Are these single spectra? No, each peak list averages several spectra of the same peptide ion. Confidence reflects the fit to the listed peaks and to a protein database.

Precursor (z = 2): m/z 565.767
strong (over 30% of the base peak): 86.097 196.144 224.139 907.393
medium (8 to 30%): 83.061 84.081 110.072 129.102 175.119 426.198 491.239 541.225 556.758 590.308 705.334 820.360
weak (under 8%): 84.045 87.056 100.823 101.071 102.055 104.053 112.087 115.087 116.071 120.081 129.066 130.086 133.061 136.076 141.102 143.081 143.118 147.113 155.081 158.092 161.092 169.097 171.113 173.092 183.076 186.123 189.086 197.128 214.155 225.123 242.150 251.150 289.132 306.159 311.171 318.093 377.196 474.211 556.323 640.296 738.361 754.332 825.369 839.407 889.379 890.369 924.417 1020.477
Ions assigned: {"y1": 175.119, "y2": 306.159, "y3": 377.196, "y4": 491.239, "y5": 590.308, "y6": 705.334, "b2": 225.123, "b4": 426.198, "b5": 541.225, "b6": 640.296, "b7": 754.332, "b8": 825.369, "y1-NH3": 158.092, "y2-NH3": 289.132, "y4-NH3": 474.211, "y8-NH3": 889.379, "a1": 84.045, "a2": 197.128, "precursor-H2O++": 556.758, "immonium L/I": 86.097, "immonium N": 87.056, "immonium M": 104.053, "immonium R-NH3": 112.087, "y8-NH3 M+1": 890.369}
Proposed peptides: {"Q[Gln->pyro-Glu]LSNDVNAMR": "very strong, 99%"}
PTMs: cyclisation to pyroglutamate on Q1
Formula: C45H75N15O17S
Matched intensity: 37%
Residues the ladder does not order: Q1-L2, S3-N4

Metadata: Taxonomy: Escherichia coli. Ion dissociation was performed by HCD.